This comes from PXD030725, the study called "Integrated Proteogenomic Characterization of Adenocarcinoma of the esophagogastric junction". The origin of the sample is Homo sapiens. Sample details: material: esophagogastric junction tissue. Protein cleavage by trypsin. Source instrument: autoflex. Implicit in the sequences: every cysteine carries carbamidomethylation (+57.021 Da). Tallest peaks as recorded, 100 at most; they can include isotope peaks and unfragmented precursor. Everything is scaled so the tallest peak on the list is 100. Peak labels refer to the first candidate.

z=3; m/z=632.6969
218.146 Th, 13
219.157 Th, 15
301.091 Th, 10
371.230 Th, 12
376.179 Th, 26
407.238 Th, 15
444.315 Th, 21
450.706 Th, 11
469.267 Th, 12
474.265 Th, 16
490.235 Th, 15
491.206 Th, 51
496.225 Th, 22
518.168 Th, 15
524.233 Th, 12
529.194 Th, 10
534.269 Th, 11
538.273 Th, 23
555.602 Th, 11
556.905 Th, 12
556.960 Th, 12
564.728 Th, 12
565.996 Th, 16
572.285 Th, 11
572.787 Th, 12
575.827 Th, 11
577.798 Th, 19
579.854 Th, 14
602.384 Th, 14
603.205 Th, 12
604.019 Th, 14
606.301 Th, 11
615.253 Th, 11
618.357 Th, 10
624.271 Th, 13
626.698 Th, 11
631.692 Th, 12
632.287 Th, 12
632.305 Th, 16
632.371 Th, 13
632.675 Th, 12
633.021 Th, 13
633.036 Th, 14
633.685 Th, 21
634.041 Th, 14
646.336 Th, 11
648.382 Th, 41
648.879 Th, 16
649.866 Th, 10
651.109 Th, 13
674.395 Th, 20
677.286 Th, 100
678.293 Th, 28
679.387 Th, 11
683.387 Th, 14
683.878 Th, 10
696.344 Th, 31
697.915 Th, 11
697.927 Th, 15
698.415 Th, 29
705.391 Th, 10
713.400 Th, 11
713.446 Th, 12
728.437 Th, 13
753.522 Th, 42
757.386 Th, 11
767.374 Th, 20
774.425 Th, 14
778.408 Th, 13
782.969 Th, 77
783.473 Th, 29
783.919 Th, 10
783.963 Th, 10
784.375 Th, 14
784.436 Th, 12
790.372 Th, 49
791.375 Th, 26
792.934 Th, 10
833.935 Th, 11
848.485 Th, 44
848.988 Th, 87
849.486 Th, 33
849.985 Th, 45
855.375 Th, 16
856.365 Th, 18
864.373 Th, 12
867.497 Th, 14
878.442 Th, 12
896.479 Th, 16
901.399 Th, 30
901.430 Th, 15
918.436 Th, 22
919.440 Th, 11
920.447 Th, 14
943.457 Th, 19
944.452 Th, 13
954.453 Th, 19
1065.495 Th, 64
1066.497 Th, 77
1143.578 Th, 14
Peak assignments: y2 = 218.146 | y4 = 444.315 | y16³⁺ = 565.996 | b11²⁺ = 572.285 | b11²⁺+i = 572.787 | y11²⁺ = 579.854 | parent-H2O³⁺ = 626.698 | y12²⁺ = 648.382 | y12²⁺+i = 648.879 | y13²⁺ = 697.915 | y7 = 753.522 | b15-H2O²⁺ = 774.425 | y15²⁺ = 782.969 | y15²⁺+i = 783.473 | y16²⁺ = 848.485 | y16²⁺+i = 848.988 | y16²⁺+2i = 849.486 | y16²⁺+3i = 849.985 | b11 = 1143.578
ID: SIMGLVHGPNHPLVLLAK
Chance of being right: 90%
Formula: C87H146N24O21S
Explained intensity: 27%
Cleavages seen: 8 of 17
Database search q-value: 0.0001
Specificity: one end was not made by the enzyme
Order not shown by the fragments: S1-I2, G4-L5, G8-H11, P12-V14, A17-K18